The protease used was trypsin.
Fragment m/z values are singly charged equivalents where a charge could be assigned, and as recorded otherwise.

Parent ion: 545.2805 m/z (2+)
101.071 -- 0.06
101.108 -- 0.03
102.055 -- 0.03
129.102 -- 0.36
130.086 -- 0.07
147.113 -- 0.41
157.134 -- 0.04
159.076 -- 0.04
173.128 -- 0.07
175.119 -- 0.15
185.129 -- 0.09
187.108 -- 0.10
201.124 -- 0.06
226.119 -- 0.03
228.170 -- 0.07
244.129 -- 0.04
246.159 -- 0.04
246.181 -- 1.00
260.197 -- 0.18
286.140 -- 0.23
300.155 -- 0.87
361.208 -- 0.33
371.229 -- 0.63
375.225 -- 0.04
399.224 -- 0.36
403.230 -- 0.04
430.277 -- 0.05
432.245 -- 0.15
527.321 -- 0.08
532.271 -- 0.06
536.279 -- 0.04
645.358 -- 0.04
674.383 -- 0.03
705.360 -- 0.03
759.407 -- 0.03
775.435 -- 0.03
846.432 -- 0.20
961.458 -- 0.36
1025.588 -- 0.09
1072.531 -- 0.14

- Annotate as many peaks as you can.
  y1 175.119
y3 403.230
y4 532.271
y5 645.358
y6 759.407
y7 846.432
y8 961.458
b2 244.129
b2-H2O 226.119
a1 101.108
prec-H2O 2+ 536.279
imm. E 102.055

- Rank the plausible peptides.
  KDSNLELDR (99%)

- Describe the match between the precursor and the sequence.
  The deviation from the calculated m/z of 545.2804 is +0.2 ppm.

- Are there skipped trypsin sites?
  1, located after K1.

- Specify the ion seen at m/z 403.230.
  That's y3 at m/z 403.230, in other words the last 3 residues (LDR), charge 1+.